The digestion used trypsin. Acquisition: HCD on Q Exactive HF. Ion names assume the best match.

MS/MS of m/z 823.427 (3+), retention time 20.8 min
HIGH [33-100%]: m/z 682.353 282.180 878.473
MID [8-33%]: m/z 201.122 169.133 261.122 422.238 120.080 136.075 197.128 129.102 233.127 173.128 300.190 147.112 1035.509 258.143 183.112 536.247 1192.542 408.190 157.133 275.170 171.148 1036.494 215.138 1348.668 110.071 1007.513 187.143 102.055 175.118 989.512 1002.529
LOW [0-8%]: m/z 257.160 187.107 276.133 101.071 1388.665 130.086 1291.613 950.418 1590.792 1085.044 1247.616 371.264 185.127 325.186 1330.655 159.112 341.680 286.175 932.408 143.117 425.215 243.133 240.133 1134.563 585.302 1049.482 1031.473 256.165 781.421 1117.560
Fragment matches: [(147.112, "y(1)"), (275.170, "y(2)"), (422.238, "y(3)"), (585.302, "y(4)"), (682.353, "y(5)"), (341.680, "y(5)++"), (781.421, "y(6)"), (878.473, "y(7)"), (1007.513, "y(8)"), (1035.509, "y(17)++"), (1085.044, "y(18)++"), (201.122, "b(2)"), (300.190, "b(3)"), (1247.616, "b(11)"), (1348.668, "b(12)"), (1590.792, "b(14)"), (129.102, "y(1)-H2O"), (130.086, "y(1)-NH3"), (257.160, "y(2)-H2O"), (258.143, "y(2)-NH3"), (989.512, "y(8)-H2O"), (183.112, "b(2)-H2O"), (282.180, "b(3)-H2O"), (1330.655, "b(12)-H2O"), (173.128, "a(2)"), (159.112, "int. SV-CO"), (169.133, "int. PV-CO"), (187.107, "int. SV"), (187.143, "int. TL-CO"), (197.128, "int. PV"), (215.138, "int. TL"), (233.127, "int. PY-CO"), (243.133, "int. LE"), (256.165, "int. VVG"), (261.122, "int. PY"), (276.133, "int. FQ"), (286.175, "int. SVV"), (408.190, "int. PYF"), (536.247, "int. PYFQ"), (101.071, "imm. Q"), (102.055, "imm. E"), (120.080, "imm. F"), (136.075, "imm. Y")]
Plausible peptides:
* ISVVGVYRDEETLEPVPYFQK: 0.99
Modified residues: none
Formula: C114H174N26O35
Theoretical neutral mass: 2467.2635 Da
Explained intensity: 82%
Bond coverage: 13 of 20
Neutral mass: 2467.259 Da
Order not shown by the fragments: I1-S2, G5-E11